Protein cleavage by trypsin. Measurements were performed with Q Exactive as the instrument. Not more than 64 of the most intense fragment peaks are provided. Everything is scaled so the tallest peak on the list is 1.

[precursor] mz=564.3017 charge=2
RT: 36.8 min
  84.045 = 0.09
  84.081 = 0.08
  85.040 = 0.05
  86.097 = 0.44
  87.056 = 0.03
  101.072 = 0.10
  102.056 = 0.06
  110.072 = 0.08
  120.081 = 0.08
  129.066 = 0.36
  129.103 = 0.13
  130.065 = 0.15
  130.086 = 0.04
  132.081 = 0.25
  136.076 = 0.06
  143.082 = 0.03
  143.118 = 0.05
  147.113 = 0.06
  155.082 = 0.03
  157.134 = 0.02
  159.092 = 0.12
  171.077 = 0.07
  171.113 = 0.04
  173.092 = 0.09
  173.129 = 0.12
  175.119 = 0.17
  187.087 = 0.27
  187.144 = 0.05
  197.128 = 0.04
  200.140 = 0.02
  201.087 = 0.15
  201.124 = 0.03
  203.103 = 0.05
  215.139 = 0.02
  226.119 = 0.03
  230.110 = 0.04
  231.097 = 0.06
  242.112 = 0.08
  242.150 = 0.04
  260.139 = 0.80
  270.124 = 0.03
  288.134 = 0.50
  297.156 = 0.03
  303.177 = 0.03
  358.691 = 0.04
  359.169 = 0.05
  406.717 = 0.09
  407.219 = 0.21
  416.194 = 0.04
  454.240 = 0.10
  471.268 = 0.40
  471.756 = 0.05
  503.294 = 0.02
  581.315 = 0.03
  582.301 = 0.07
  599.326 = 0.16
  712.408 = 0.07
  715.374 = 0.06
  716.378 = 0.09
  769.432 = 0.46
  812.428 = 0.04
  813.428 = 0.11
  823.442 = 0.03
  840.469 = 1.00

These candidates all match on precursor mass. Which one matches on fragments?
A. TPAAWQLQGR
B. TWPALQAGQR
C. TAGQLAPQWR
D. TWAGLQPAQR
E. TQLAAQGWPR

D - TWAGLQPAQR. Counting the matched b and y ions gives 1 for A, 4 for B, 3 for C, 10 for D and 2 for E.

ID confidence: 99%
Fragment assignments: 84.045 is Imm-Q-NH3, 86.097 is Imm-L/I, 101.072 is Imm-Q, 129.066 is int. AG, 143.118 is int. GL-CO, 159.092 is Imm-W, 171.113 is int. GL, 175.119 is y1, 226.119 is int. QP, 242.150 is int. LQ, 260.139 is a2, 270.124 is b2-H2O, 288.134 is b2, 297.156 is int. QPA, 303.177 is y2, 359.169 is b3, 416.194 is b4, 454.240 is y4-NH3, 471.268 is y4, 582.301 is y5-NH3, 599.326 is y5, 712.408 is y6, 769.432 is y7, 823.442 is y8-NH3, 840.469 is y8